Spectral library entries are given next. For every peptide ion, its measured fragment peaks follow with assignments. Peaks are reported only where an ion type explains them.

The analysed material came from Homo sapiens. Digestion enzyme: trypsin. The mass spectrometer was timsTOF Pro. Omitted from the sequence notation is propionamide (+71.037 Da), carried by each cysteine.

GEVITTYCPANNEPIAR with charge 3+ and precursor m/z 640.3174
  286.143  350 <b3>
  366.165  218 <internal-TTY>
  399.230  429 <b4>
  456.293  1000 <y4>
  482.740  175 <y9-NH3²⁺>
  569.767  280 <y10-NH3²⁺>
  583.306  172 <b6-H2O>
  585.337  221 <y5>
  601.318  157 <b6>
  699.383  844 <y6>
  813.424  831 <y7>
  884.463  162 <y8>
  920.415  152 <b8-H2O>
  964.500  216 <y9-NH3>
  981.509  909 <y9>
  1155.558  993 <y10>
Conf.: 0.99

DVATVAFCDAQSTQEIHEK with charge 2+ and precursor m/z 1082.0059
  369.177  78 <b4-H2O>
  387.190  65 <b4>
  413.214  45 <y3>
  468.246  83 <b5-H2O>
  526.306  10 <y4>
  539.288  18 <b6-H2O>
  557.291  62 <b6>
  655.343  28 <y5>
  686.351  36 <b7-H2O>
  704.361  33 <b7>
  766.381  12 <y6-NH3>
  783.398  16 <y6>
  839.385  22 <y14²⁺>
  974.958  25 <y17²⁺>
  1099.535  20 <y9>
  1192.514  13 <b11>
  1285.600  35 <y11>
  1362.584  12 <b13-H2O>
  1459.639  48 <y12>
  1606.698  16 <y13>
  1677.734  18 <y14>
  2163.002  1000 <parent>
Conf.: 0.99

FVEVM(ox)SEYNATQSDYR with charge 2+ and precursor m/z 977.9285
  219.149  15 <a2>
  247.146  54 <b2>
  338.180  42 <y2>
  358.145  20 <internal-EVM(ox)-H2O>
  376.152  39 <internal-EVM(ox)>
  376.187  167 <b3>
  447.262  25 <a4>
  453.207  32 <y3>
  475.256  186 <b4>
  540.243  235 <y4>
  594.293  16 <a5>
  622.284  64 <b5>
  668.299  154 <y5>
  709.326  86 <b6>
  740.803  39 <y12²⁺>
  769.346  178 <y6>
  790.328  65 <y13²⁺>
  820.363  59 <b7-H2O>
  838.370  49 <b7>
  840.382  94 <y7>
  954.428  138 <y8>
  968.937  15 <parent-H2O²⁺>
  969.419  99 <parent-NH3²⁺>
  983.417  14 <b8-H2O>
  1001.427  71 <b8>
  1100.461  14 <y9-NH3>
  1117.491  184 <y9>
  1169.485  20 <b10-NH3>
  1170.497  25 <b10-NH3 iso1>
  1186.503  48 <b10>
  1246.526  15 <y10>
  1269.527  14 <b11-H2O>
  1287.560  30 <b11>
  1333.560  123 <y11>
  1415.609  34 <b12>
  1480.595  138 <y12>
  1579.659  59 <y13>
  1690.692  52 <y14-H2O>
  1708.715  135 <y14>
  1954.847  1000 <parent>
Conf.: 0.99